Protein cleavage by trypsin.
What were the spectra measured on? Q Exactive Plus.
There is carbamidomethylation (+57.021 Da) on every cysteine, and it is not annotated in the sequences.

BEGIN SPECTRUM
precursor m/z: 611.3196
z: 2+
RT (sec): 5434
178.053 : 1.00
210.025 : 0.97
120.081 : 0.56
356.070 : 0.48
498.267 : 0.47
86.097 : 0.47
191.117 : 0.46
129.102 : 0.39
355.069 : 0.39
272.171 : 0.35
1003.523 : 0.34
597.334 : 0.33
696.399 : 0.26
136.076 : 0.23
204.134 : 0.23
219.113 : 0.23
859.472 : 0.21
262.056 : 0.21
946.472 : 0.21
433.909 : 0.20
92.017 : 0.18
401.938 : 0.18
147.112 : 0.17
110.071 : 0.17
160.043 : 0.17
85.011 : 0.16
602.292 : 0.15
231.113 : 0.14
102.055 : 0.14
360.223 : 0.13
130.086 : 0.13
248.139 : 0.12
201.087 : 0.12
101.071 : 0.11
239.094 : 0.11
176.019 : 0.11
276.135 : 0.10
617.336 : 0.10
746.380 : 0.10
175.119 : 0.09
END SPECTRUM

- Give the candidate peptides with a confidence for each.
  AFGSYVVPEPR (99%)

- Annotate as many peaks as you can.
  Imm-E at 102.055; Imm-F at 120.081; Imm-Y at 136.076; y1 at 175.119; a2 at 191.117; b2 at 219.113; a3 at 248.139; y2 at 272.171; b3 at 276.135; y4 at 498.267; y5 at 597.334; y6 at 696.399; y7 at 859.472; y9 at 1003.523

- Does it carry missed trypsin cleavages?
  No site was missed.